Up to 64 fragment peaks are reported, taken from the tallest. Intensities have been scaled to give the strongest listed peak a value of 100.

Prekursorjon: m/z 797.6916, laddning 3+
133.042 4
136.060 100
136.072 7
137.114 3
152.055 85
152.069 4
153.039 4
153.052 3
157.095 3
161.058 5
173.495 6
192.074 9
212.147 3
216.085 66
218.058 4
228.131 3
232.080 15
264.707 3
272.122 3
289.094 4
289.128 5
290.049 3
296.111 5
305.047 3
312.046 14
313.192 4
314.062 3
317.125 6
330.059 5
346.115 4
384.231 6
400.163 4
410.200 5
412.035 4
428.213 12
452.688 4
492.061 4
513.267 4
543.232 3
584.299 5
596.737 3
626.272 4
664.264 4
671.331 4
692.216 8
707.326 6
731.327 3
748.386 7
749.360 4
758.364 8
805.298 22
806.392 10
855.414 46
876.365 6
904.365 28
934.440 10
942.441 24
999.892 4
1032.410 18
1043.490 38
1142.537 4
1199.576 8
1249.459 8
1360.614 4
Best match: R(+10)QDS(ph)DLVQC(cam)GVTSPSSAEATGK(+8) - 99%
PTMs: a heavy SILAC label on R1, phosphorylation on S4, carbamidomethylation on C9 and a heavy SILAC label on K22 | Theoretical neutral mass: 2390.0540 Da | Precursor mass error: -0.4 ppm | Neutral mass: 2390.053 Da | Residues whose order the peaks leave open: R1-D3, G21-K22
Interpreted peaks:
y9	855.41
y11	1043.49
b7	904.37
y10	942.44
b6	805.30
b8	1032.41
y9++	428.21
b8-H3PO4	934.44
b7-H3PO4	806.39
y13	1199.58
b10	1249.46
b5	692.22
y8	758.36
y4	384.23
a7	876.37
int(C(cam)GV)	317.13
b6-H3PO4	707.33
y6	584.30
b3	410.20
y5	513.27
y3	313.19
imm(C(cam))	133.04
y12	1142.54
b7++	452.69
y7	671.33
b4++	289.09
int(C(cam)G)	218.06
int(QC(cam)G)	346.12
int(VQ)	228.13
b9++	596.74
y3++	157.10
int(PSSAEA)	543.23
int(SPS)	272.12
y1-H2O	137.11
y2	212.15

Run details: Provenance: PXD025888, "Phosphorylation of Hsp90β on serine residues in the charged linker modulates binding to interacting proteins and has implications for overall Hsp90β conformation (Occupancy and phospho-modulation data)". The sample was sourced from Homo sapiens. Mass spectrometer used: Orbitrap Fusion.